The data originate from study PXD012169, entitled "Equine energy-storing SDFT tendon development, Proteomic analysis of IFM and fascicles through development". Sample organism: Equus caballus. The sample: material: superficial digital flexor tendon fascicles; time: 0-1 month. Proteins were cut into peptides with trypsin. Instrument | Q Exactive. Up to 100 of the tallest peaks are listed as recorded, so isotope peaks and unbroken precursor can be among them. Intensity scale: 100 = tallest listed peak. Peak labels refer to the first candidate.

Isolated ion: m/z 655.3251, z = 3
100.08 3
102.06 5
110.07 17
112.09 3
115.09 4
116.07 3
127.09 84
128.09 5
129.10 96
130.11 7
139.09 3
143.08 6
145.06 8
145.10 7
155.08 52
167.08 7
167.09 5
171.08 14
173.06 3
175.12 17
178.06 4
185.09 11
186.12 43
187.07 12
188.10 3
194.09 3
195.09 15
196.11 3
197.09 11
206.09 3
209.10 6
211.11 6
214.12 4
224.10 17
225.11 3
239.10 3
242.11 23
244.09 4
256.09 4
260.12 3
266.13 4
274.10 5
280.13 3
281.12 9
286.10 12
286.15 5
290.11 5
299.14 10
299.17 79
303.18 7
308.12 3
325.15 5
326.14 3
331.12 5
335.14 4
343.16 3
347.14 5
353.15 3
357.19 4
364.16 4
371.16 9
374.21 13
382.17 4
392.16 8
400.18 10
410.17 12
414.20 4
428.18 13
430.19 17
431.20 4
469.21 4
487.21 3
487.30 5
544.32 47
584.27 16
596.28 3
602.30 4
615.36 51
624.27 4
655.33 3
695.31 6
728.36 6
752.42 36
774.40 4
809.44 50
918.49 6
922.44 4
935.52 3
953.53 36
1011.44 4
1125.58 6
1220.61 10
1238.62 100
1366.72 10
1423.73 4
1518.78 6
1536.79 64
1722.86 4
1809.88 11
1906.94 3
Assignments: -
Interpretation: unidentified
Precursor neutral mass: 1962.953 Da